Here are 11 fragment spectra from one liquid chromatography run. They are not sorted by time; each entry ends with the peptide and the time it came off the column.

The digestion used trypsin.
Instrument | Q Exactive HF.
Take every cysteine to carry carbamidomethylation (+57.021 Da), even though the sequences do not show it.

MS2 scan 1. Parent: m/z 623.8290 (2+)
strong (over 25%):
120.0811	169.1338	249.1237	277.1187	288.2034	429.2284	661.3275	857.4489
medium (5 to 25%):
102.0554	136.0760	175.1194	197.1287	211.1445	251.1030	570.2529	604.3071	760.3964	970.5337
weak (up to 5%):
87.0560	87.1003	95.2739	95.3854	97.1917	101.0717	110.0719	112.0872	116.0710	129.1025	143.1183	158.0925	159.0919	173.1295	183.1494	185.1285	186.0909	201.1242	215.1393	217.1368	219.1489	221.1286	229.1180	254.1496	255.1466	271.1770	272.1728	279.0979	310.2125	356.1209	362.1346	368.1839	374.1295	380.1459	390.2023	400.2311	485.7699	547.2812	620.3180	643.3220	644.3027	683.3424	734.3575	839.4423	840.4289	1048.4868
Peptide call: FELPVGGSGDLR - secure
Peak assignments: 277.1187 [b(2)], 857.4489 [y(9)], 249.1237 [a(2)], 288.2034 [y(2)], 661.3275 [y(7)], 120.0811 [imm F], 169.1338 [internal PV-CO], 429.2284 [y(9)++], 760.3964 [y(8)], 197.1287 [internal PV], 175.1194 [y(1)], 970.5337 [y(10)], 604.3071 [y(6)], 211.1445 [internal LP], 102.0554 [imm E], 390.2023 [b(3)], 183.1494 [internal LP-CO], 254.1496 [internal PVG], 839.4423 [y(9)-H2O], 840.4289 [y(9)-NH3], 201.1242 [internal DL-CO], 485.7699 [y(10)++], 644.3027 [y(7)-NH3], 547.2812 [y(5)], 158.0925 [y(1)-NH3], 310.2125 [internal LPV], 643.3220 [y(7)-H2O], 112.0872 [imm R-NH3], 271.1770 [y(2)-NH3], 229.1180 [internal DL]
Recorded at 37.4 min

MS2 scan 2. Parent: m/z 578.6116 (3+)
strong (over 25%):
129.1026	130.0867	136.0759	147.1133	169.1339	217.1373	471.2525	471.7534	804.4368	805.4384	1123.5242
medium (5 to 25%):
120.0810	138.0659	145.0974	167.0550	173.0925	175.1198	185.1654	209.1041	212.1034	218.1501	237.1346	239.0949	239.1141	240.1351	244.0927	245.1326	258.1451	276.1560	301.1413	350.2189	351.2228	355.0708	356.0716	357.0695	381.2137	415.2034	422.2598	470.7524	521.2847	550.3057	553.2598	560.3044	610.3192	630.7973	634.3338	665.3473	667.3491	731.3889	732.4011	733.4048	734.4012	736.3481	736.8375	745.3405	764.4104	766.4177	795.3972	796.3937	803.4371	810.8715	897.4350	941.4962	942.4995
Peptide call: LMQTHPETADQTYAK - secure
Peak assignments: 147.1133 [y(1)], 129.1026 [y(1)-H2O], 217.1373 [a(2)], 136.0759 [imm Y], 1123.5242 [y(10)], 130.0867 [y(1)-NH3], 736.8375 [y(13)-NH3++], 553.2598 [y(10)-H2O++], 218.1501 [y(2)], 610.3192 [y(5)], 810.8715 [y(14)++], 630.7973 [y(11)++], 897.4350 [y(8)], 796.3937 [y(7)], 381.2137 [y(3)], 245.1326 [b(2)], 736.3481 [y(13)-H2O++]
Recorded at 18.5 min

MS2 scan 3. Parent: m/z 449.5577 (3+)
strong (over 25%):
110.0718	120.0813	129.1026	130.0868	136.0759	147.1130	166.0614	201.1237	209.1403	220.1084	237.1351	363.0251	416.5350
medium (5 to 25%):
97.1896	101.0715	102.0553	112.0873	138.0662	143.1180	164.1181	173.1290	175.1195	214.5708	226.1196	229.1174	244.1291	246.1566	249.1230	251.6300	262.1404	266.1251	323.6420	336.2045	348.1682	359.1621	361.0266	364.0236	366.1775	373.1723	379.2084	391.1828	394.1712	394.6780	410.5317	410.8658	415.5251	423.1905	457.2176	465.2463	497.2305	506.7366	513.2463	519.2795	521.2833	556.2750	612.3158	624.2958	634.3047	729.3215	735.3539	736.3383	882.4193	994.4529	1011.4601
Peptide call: VHVEFTDKEDK - secure
Peak assignments: 110.0718 [imm H], 237.1351 [b(2)], 129.1026 [y(1)-H2O], 120.0813 [imm F], 209.1403 [a(2)], 416.5350 [y(10)+++], 147.1130 [y(1)], 130.0868 [y(1)-NH3], 201.1237 [internal VE-CO], 262.1404 [y(2)], 229.1174 [internal VE], 373.1723 [y(3)-H2O], 882.4193 [y(7)], 634.3047 [y(5)], 366.1775 [internal HVE], 519.2795 [y(4)], 336.2045 [b(3)], 102.0553 [imm E], 497.2305 [y(8)-H2O++], 735.3539 [y(6)], 1011.4601 [y(8)], 391.1828 [y(3)], 465.2463 [b(4)], 244.1291 [y(2)-H2O], 513.2463 [internal HVEF], 251.6300 [y(4)-NH3++], 348.1682 [internal HVE-H2O], 612.3158 [b(5)], 624.2958 [y(10)++], 249.1230 [internal FT]
Recorded at 16.4 min

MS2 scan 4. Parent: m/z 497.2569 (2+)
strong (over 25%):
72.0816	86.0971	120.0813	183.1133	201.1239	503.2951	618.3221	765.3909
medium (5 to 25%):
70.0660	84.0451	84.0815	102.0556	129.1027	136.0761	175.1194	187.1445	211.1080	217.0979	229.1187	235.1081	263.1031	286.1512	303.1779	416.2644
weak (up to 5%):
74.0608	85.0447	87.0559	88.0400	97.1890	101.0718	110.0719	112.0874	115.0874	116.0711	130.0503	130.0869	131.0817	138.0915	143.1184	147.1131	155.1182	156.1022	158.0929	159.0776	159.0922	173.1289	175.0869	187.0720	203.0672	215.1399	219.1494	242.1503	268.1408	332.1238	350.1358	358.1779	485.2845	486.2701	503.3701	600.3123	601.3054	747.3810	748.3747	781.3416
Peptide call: EVFDSIQR - secure
Peak assignments: 120.0813 [imm F], 201.1239 [a(2)], 503.2951 [y(4)], 765.3909 [y(6)], 618.3221 [y(5)], 86.0971 [imm L/I], 72.0816 [imm V], 175.1194 [y(1)], 102.0556 [a(1)], 303.1779 [y(2)], 229.1187 [b(2)], 263.1031 [internal FD], 286.1512 [y(2)-NH3], 84.0451 [imm E-H2O], 235.1081 [internal FD-CO], 211.1080 [b(2)-H2O], 416.2644 [y(3)], 600.3123 [y(5)-H2O], 332.1238 [internal FDS-H2O], 350.1358 [internal FDS], 101.0718 [imm Q], 112.0874 [imm R-NH3], 158.0929 [y(1)-NH3], 358.1779 [b(3)-H2O], 88.0400 [imm D], 203.0672 [internal DS], 747.3810 [y(6)-H2O], 485.2845 [y(4)-H2O], 486.2701 [y(4)-NH3], 242.1503 [internal IQ]
Recorded at 24.1 min

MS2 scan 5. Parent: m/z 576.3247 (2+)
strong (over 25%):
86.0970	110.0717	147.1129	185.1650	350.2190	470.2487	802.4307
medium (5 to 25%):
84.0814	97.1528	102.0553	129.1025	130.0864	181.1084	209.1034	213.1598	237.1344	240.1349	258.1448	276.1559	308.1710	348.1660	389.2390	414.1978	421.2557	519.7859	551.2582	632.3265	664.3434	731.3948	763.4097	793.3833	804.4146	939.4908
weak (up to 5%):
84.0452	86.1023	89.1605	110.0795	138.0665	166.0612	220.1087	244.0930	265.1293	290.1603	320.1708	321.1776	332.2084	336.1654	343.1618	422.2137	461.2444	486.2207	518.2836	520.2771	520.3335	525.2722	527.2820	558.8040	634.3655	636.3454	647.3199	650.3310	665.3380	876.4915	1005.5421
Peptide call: LVHAVNEIEK - secure
Peak assignments: 470.2487 [y(8)++], 110.0717 [imm H], 86.0970 [imm L/I], 802.4307 [y(7)], 185.1650 [a(2)], 147.1129 [y(1)], 350.2190 [b(3)], 129.1025 [y(1)-H2O], 209.1034 [internal HA], 939.4908 [y(8)], 731.3948 [y(6)], 130.0864 [y(1)-NH3], 258.1448 [y(2)-H2O], 276.1559 [y(2)], 763.4097 [b(7)], 102.0553 [imm E], 84.0814 [imm K-NH3], 632.3265 [y(5)], 421.2557 [b(4)], 519.7859 [y(9)++], 414.1978 [internal AVNE], 308.1710 [internal VHA], 213.1598 [b(2)], 237.1344 [internal VH], 389.2390 [y(3)], 181.1084 [internal HA-CO], 332.2084 [b(3)-H2O], 244.0930 [internal NE], 343.1618 [internal VNE], 461.2444 [y(8)-H2O++], 634.3655 [b(6)], 84.0452 [imm E-H2O], 518.2836 [y(4)], 422.2137 [internal HAVN], 876.4915 [b(8)], 486.2207 [internal NEIE], 1005.5421 [b(9)]
Recorded at 8.6 min

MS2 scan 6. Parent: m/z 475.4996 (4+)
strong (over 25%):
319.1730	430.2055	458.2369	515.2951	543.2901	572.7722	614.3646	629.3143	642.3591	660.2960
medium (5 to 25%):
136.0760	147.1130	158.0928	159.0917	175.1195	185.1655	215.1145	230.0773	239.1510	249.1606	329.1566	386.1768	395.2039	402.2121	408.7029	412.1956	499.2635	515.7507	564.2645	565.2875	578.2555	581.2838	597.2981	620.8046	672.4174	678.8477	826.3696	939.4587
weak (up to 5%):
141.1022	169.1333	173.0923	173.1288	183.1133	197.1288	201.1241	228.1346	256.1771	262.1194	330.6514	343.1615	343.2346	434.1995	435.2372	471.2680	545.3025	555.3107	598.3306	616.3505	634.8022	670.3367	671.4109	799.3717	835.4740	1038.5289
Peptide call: RGDTLVLNDVRPEDSGR - secure
Peak assignments: 458.2369 [y(8)++], 543.2901 [b(5)], 629.3143 [y(11)++], 319.1730 [y(3)], 572.7722 [y(10)++], 430.2055 [b(4)], 642.3591 [b(6)], 515.2951 [a(5)], 660.2960 [y(6)], 614.3646 [a(6)], 329.1566 [b(3)], 175.1195 [y(1)], 515.7507 [y(9)++], 564.2645 [y(10)-NH3++], 678.8477 [y(12)++], 158.0928 [y(1)-NH3], 620.8046 [y(11)-NH3++], 215.1145 [y(2)-NH3], 412.1956 [b(4)-H2O], 402.2121 [a(4)], 230.0773 [internal ND], 408.7029 [y(7)++], 434.1995 [y(4)], 256.1771 [internal VR], 330.6514 [y(6)++], 343.1615 [internal LND], 228.1346 [internal LN], 670.3367 [y(12)-NH3++], 799.3717 [y(7)-NH3]
Recorded at 23.3 min

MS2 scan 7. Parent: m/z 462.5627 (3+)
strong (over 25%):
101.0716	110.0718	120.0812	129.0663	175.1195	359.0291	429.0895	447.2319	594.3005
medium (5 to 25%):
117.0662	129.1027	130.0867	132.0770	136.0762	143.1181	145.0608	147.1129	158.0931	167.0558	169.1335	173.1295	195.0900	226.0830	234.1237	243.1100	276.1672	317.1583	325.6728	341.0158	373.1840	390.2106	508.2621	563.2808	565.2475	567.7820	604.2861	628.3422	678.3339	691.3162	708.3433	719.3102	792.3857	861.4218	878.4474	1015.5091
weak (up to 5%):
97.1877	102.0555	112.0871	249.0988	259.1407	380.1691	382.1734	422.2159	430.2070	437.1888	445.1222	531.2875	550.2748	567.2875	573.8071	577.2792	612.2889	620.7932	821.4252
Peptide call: GANQHGINFGNTR - secure
Peak assignments: 447.2319 [y(4)], 120.0812 [imm F], 101.0716 [a(2)], 110.0718 [imm H], 175.1195 [y(1)], 594.3005 [y(5)], 129.0663 [b(2)], 708.3433 [y(6)], 878.4474 [y(8)], 390.2106 [y(3)], 508.2621 [y(9)++], 276.1672 [y(2)], 565.2475 [b(6)], 243.1100 [b(3)], 158.0931 [y(1)-NH3], 691.3162 [y(6)-NH3], 861.4218 [y(8)-NH3], 678.3339 [b(7)], 195.0900 [internal HG], 563.2808 [y(10)-H2O++], 1015.5091 [y(9)], 373.1840 [y(3)-NH3], 226.0830 [b(3)-NH3], 620.7932 [y(11)-NH3++], 259.1407 [y(2)-NH3], 422.2159 [internal HGIN], 577.2792 [y(5)-NH3], 437.1888 [internal NQHG], 112.0871 [imm R-NH3], 821.4252 [y(7)], 430.2070 [y(4)-NH3], 380.1691 [internal NQH]
Recorded at 17.5 min

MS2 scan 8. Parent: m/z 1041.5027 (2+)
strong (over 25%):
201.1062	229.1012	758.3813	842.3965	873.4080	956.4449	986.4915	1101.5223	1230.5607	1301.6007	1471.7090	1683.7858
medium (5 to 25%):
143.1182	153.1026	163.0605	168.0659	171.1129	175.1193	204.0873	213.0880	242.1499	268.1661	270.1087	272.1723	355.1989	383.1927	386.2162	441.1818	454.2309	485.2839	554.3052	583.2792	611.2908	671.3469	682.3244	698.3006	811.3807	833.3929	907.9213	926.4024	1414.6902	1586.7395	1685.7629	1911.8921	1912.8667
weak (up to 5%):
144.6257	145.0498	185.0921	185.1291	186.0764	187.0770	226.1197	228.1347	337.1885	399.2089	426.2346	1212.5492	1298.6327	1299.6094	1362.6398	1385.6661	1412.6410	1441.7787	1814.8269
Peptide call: AVPMPDGLAEDIDSGEVNPR - secure
Peak assignments: 842.3965 [y(16)++], 1683.7858 [y(16)], 1301.6007 [y(12)], 201.1062 [internal PM-CO], 956.4449 [y(18)++], 229.1012 [internal PM], 758.3813 [y(7)], 1230.5607 [y(11)], 1101.5223 [y(10)], 1471.7090 [y(14)], 873.4080 [y(8)], 986.4915 [y(9)], 268.1661 [b(3)], 153.1026 [b(2)-H2O], 272.1723 [y(2)], 270.1087 [internal PDG], 383.1927 [internal PDGL], 171.1129 [b(2)], 143.1182 [a(2)], 386.2162 [y(3)], 833.3929 [y(16)-H2O++], 454.2309 [internal PDGLA], 907.9213 [y(17)++], 485.2839 [y(4)], 213.0880 [internal PD], 1586.7395 [y(15)], 1414.6902 [y(13)], 175.1193 [y(1)], 671.3469 [y(6)], 242.1499 [internal GLA], 611.2908 [b(6)], 441.1818 [internal PMPD], 1911.8921 [y(18)], 1814.8269 [y(17)], 185.0921 [internal PD-CO], 399.2089 [b(4)], 185.1291 [internal LA], 1212.5492 [y(11)-H2O]
Recorded at 41.2 min

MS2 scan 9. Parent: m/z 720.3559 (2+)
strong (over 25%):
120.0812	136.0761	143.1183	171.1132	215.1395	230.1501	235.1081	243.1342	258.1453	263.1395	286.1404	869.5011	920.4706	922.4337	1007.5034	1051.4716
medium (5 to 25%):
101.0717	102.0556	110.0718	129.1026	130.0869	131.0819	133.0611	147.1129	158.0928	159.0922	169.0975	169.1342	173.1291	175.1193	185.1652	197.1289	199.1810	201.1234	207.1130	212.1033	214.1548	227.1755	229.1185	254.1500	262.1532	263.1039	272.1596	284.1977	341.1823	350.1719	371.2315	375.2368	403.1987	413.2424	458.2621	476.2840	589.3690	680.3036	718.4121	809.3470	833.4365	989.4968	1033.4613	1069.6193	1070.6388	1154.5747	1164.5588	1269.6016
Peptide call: GLDFSSDELTLSR - secure
Peak assignments: 143.1183 [a(2)], 171.1132 [b(2)], 120.0812 [imm F], 1007.5034 [y(9)], 286.1404 [b(3)], 920.4706 [y(8)], 235.1081 [internal FS], 215.1395 [internal LT], 258.1453 [a(3)], 243.1342 [internal EL], 175.1193 [y(1)], 718.4121 [y(6)], 1269.6016 [y(11)], 1154.5747 [y(10)], 476.2840 [y(4)], 833.4365 [y(7)], 102.0556 [imm E], 201.1234 [internal LS], 262.1532 [y(2)], 589.3690 [y(5)], 197.1289 [internal LT-H2O], 207.1130 [internal FS-CO], 375.2368 [y(3)], 263.1039 [internal DF], 173.1291 [internal LS-CO], 229.1185 [internal LD], 989.4968 [y(9)-H2O], 158.0928 [y(1)-NH3]
Recorded at 40.5 min

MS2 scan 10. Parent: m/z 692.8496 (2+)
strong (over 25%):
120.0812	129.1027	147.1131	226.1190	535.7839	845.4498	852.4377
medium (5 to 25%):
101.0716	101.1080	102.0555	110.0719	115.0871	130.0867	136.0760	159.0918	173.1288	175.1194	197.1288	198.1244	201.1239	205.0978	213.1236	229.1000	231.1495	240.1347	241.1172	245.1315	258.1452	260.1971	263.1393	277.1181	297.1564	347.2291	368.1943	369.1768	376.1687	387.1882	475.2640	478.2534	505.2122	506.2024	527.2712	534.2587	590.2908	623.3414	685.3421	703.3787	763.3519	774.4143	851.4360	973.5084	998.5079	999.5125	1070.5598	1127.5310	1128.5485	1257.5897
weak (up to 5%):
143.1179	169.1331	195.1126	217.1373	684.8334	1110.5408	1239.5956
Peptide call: KEEFPMFESLK - secure
Peak assignments: 129.1027 [y(1)-H2O], 147.1131 [y(1)], 120.0812 [imm F], 851.4360 [y(7)], 240.1347 [b(2)-H2O], 130.0867 [y(1)-NH3], 347.2291 [y(3)], 101.1080 [a(1)], 258.1452 [b(2)], 102.0555 [imm E], 260.1971 [y(2)], 505.2122 [internal EFPM], 623.3414 [y(5)], 241.1172 [b(2)-NH3], 534.2587 [b(4)], 387.1882 [b(3)], 369.1768 [b(3)-H2O], 376.1687 [internal FPM], 998.5079 [y(8)]
Recorded at 35.0 min

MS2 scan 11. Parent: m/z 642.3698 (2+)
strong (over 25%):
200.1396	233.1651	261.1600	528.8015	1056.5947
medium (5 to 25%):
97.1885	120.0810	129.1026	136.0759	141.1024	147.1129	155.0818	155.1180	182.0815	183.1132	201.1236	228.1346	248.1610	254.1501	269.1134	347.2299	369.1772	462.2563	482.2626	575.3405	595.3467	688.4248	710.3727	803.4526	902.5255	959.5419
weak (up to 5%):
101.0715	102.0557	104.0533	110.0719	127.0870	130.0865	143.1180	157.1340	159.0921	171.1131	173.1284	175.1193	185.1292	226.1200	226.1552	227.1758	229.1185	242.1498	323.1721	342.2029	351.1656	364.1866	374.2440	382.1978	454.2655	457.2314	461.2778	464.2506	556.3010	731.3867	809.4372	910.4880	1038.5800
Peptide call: NIPGVDLIDVTK - secure
Peak assignments: 200.1396 [a(2)], 528.8015 [y(10)++], 1056.5947 [y(10)], 155.0818 [internal PG], 201.1236 [internal VT], 959.5419 [y(9)], 183.1132 [internal VT-H2O], 369.1772 [internal PGVD], 228.1346 [b(2)], 803.4526 [y(7)], 248.1610 [y(2)], 147.1129 [y(1)], 254.1501 [internal PGV], 129.1026 [y(1)-H2O], 462.2563 [y(4)], 482.2626 [internal PGVDL], 688.4248 [y(6)], 575.3405 [y(5)], 347.2299 [y(3)], 595.3467 [internal PGVDLI], 902.5255 [y(8)], 173.1284 [internal VT-CO], 130.0865 [y(1)-NH3], 127.0870 [internal PG-CO], 457.2314 [internal DLID], 342.2029 [internal DLI], 229.1185 [internal DL], 464.2506 [b(5)-NH3], 227.1758 [internal LI], 1038.5800 [y(10)-H2O]
Recorded at 43.3 min